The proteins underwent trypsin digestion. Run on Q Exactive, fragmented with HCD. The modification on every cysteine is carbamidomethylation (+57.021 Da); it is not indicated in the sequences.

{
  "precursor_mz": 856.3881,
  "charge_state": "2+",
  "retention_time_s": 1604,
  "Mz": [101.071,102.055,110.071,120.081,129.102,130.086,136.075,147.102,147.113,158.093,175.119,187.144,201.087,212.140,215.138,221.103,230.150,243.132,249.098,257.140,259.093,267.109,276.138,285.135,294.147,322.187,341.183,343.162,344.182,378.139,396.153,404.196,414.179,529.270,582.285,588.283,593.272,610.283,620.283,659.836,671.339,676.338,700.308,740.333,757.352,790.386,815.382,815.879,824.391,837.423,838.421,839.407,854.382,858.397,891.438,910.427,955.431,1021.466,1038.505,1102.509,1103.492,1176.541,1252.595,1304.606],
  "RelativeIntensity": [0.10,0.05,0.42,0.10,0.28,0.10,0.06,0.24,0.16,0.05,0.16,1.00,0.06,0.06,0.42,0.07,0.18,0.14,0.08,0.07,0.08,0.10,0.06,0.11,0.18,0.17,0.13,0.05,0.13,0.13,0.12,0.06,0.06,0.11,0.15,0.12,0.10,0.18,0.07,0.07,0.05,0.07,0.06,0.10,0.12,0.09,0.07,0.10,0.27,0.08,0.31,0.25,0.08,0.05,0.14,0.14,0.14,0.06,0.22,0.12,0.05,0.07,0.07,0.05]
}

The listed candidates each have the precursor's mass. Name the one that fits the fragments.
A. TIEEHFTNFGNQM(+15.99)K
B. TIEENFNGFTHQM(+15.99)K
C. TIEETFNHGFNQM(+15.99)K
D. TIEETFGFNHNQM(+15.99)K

Answer: A
The counts of b and y ions that match are 14 for A, 5 for B, 7 for C and 6 for D.

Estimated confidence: 99%
Marked peaks: y1 147.113, y2 294.147, y5 593.272, y6 740.333, y7 854.382, y8 955.431, y9 1102.509, y10^2+ 620.283, b2 215.138, b3 344.182, b5 610.283, b6 757.352, b7 858.397, b10 1176.541, y1-18 129.102, y1-17 130.086, y2-64 230.150, y2-18 276.138, y3-18 404.196, y5-64 529.270, y6-64 676.338, y7-64 790.386, y9-64 1038.505, y10-64^2+ 588.283, y11-64 1304.606, a2 187.144, a5 582.285, prec-64^2+ 824.391, internal IE 243.132, internal EH-18 249.098, internal HF-28 257.140, internal EE 259.093, internal EH 267.109, internal HF 285.135, internal EEH-18 378.139, internal EEH 396.153, internal EHF 414.179, Imm-Q 101.071, Imm-E 102.055, Imm-H 110.071, Imm-F 120.081